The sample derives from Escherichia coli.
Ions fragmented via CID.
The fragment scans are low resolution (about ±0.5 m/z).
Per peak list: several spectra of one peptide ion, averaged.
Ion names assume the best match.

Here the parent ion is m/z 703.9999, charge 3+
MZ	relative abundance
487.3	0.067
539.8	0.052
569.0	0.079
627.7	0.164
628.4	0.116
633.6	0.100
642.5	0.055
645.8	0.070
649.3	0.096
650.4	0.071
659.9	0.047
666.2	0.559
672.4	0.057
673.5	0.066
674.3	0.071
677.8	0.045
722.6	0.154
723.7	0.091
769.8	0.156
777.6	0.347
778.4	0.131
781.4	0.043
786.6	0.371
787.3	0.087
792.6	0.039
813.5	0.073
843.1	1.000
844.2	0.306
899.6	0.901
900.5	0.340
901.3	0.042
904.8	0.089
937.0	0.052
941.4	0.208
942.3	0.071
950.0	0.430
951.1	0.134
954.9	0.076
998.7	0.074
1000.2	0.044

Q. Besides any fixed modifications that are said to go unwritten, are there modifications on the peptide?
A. Yes, list carbamidomethylation on C7.

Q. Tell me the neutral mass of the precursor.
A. 2108.978 Da = 3 × (m/z − 1.00728).

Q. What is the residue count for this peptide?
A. 17 amino acid residues.

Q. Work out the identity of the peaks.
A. 843.1 (y13^2), 899.6 (y14^2), 666.2 (y16^3), 950.0 (y15^2), 786.6 (y12^2), 941.4 (y15-17^2 or y15-18^2), 722.6 (y11^2), 649.3 (b10^2 or b6-18), 569.0 (y9^2), 998.7 (y16^2), 813.5 (y7), 487.3 (y5), 642.5 (y10^2)

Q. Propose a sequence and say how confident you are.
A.
  NPTLLQC(cam)FHWYYPEGGK - very high, 99%